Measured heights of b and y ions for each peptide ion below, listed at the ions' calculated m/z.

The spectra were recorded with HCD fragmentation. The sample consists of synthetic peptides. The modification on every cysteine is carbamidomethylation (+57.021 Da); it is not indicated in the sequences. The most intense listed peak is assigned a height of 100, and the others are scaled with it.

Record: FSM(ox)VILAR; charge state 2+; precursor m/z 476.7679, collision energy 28
175.119 Th, 11 <y1>
235.108 Th, 24 <b2>
246.156 Th, 16 <y2>
359.240 Th, 48 <y3>
359.718 Th, 28 <y6²⁺>
382.143 Th, 27 <b3>
403.234 Th, 29 <y7²⁺>
472.324 Th, 96 <y4>
481.212 Th, 13 <b4>
571.393 Th, 100 <y5>
594.296 Th, 3 <b5>
718.428 Th, 44 <y6>
805.460 Th, 32 <y7>

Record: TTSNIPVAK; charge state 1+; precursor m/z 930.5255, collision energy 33
147.113 Th, 1 <y1>
203.103 Th, 7 <b2>
218.150 Th, 19 <y2>
317.218 Th, 3 <y3>
404.178 Th, 20 <b4>
414.271 Th, 100 <y4>
517.262 Th, 15 <b5>
527.355 Th, 4 <y5>
614.314 Th, 1 <b6>
713.383 Th, 2 <b7>
728.430 Th, 3 <y7>
784.420 Th, 2 <b8>

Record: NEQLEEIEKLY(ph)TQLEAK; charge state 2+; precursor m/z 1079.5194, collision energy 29
147.113 Th, 32 <y1>
218.150 Th, 94 <y2>
244.093 Th, 39 <b2>
347.193 Th, 61 <y3>
372.151 Th, 99 <b3>
460.277 Th, 31 <y4>
485.235 Th, 47 <b4>
588.335 Th, 14 <y5>
689.383 Th, 44 <y6>
735.332 Th, 14 <b11²⁺>
743.321 Th, 68 <b6>
772.884 Th, 15 <y12²⁺>
849.885 Th, 40 <b13²⁺>
856.405 Th, 45 <b7>
893.947 Th, 68 <y14²⁺>
906.427 Th, 11 <b14²⁺>
932.412 Th, 88 <y7>
970.948 Th, 17 <b15²⁺>
985.447 Th, 38 <b8>
1022.498 Th, 15 <y16²⁺>
1045.497 Th, 100 <y8>
1173.592 Th, 89 <y9>
1226.626 Th, 44 <b10>
1302.634 Th, 67 <y10>
1415.718 Th, 55 <y11>
1469.656 Th, 48 <b11>
1673.803 Th, 38 <y13>
1786.887 Th, 16 <y14>
1940.889 Th, 29 <b15>

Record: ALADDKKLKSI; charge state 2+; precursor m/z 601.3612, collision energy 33
132.102 Th, 25 <y1>
185.128 Th, 100 <b2>
219.134 Th, 40 <y2>
256.166 Th, 14 <b3>
347.229 Th, 19 <y3>
371.193 Th, 21 <b4>
371.708 Th, 10 <b7²⁺>
416.269 Th, 17 <y7²⁺>
473.782 Th, 16 <y8²⁺>
492.298 Th, 30 <b9²⁺>
509.301 Th, 76 <y9²⁺>
535.814 Th, 21 <b10²⁺>
565.843 Th, 33 <y10²⁺>
588.408 Th, 19 <y5>
716.503 Th, 17 <y6>
742.409 Th, 29 <b7>
831.530 Th, 17 <y7>
855.493 Th, 25 <b8>
946.557 Th, 32 <y8>
1017.594 Th, 70 <y9>

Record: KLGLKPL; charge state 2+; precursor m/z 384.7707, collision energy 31
229.155 Th, 100 <y2>
242.186 Th, 26 <b2>
299.208 Th, 15 <b3>
319.223 Th, 6 <b6²⁺>
357.250 Th, 21 <y3>
412.292 Th, 21 <b4>
527.355 Th, 24 <y5>
540.387 Th, 18 <b5>
640.439 Th, 18 <y6>

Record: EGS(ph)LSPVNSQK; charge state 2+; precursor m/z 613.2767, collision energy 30
147.113 Th, 9 <y1>
187.071 Th, 2 <b2>
275.171 Th, 3 <y2>
336.687 Th, 5 <y6²⁺>
354.070 Th, 4 <b3>
362.203 Th, 9 <y3>
380.203 Th, 4 <y7²⁺>
476.246 Th, 13 <y4>
575.315 Th, 5 <y5>
672.367 Th, 100 <y6>
759.400 Th, 54 <y7>
872.484 Th, 10 <y8>

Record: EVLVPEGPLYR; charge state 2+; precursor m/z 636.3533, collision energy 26
229.118 Th, 14 <b2>
342.202 Th, 37 <b3>
416.222 Th, 18 <y7²⁺>
441.271 Th, 10 <b4>
465.756 Th, 4 <y8²⁺>
605.341 Th, 4 <y5>
734.383 Th, 1 <y6>
831.436 Th, 100 <y7>
930.504 Th, 8 <y8>
1043.588 Th, 6 <y9>

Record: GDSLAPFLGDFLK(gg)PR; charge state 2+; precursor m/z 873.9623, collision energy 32
173.056 Th, 1 <b2>
175.119 Th, 2 <y1>
260.088 Th, 13 <b3>
272.172 Th, 16 <y2>
373.172 Th, 6 <b4>
444.209 Th, 6 <b5>
514.310 Th, 7 <y3>
603.835 Th, 2 <y9²⁺>
627.394 Th, 6 <y4>
652.362 Th, 21 <y10²⁺>
687.880 Th, 3 <y11²⁺>
774.462 Th, 20 <y5>
889.489 Th, 8 <y6>
946.510 Th, 42 <y7>
1059.595 Th, 24 <y8>
1206.663 Th, 11 <y9>
1303.716 Th, 100 <y10>
1374.753 Th, 10 <y11>

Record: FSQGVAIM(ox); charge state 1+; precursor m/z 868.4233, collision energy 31
166.053 Th, 100 <y1>
235.108 Th, 16 <b2>
279.137 Th, 58 <y2>
350.174 Th, 46 <y3>
363.166 Th, 17 <b3>
420.188 Th, 52 <b4>
449.243 Th, 7 <y4>
506.264 Th, 9 <y5>
519.256 Th, 29 <b5>
590.293 Th, 30 <b6>
634.323 Th, 7 <y6>
703.377 Th, 16 <b7>

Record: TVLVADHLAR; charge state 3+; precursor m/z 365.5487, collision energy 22
175.119 Th, 2 <y1>
201.123 Th, 25 <b2>
246.156 Th, 3 <y2>
248.653 Th, 5 <y4²⁺>
306.167 Th, 4 <y5²⁺>
314.207 Th, 2 <b3>
341.685 Th, 30 <y6²⁺>
359.240 Th, 4 <y3>
391.219 Th, 39 <y7²⁺>
447.761 Th, 100 <y8²⁺>
496.299 Th, 10 <y4>
497.296 Th, 8 <y9²⁺>
611.326 Th, 8 <y5>
682.363 Th, 40 <y6>
781.432 Th, 5 <y7>

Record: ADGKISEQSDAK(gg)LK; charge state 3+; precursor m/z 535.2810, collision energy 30
147.113 Th, 18 <y1>
187.071 Th, 53 <b2>
244.093 Th, 3 <b3>
260.197 Th, 26 <y2>
287.190 Th, 3 <y4²⁺>
344.703 Th, 4 <y5²⁺>
351.177 Th, 7 <b7²⁺>
372.188 Th, 8 <b4>
388.219 Th, 8 <y6²⁺>
415.206 Th, 12 <b8²⁺>
452.248 Th, 2 <y7²⁺>
458.722 Th, 4 <b9²⁺>
485.272 Th, 19 <b5>
502.335 Th, 38 <y3>
560.286 Th, 3 <y9²⁺>
572.304 Th, 13 <b6>
573.372 Th, 66 <y4>
616.828 Th, 4 <y10²⁺>
680.875 Th, 10 <y11²⁺>
688.399 Th, 69 <y5>
701.346 Th, 57 <b7>
709.386 Th, 73 <y12²⁺>
729.365 Th, 2 <b13²⁺>
766.899 Th, 53 <y13²⁺>
775.431 Th, 100 <y6>
829.405 Th, 13 <b8>
903.489 Th, 10 <y7>
916.437 Th, 3 <b9>
1031.464 Th, 4 <b10>
1032.532 Th, 4 <y8>
1119.564 Th, 16 <y9>
1232.648 Th, 5 <y10>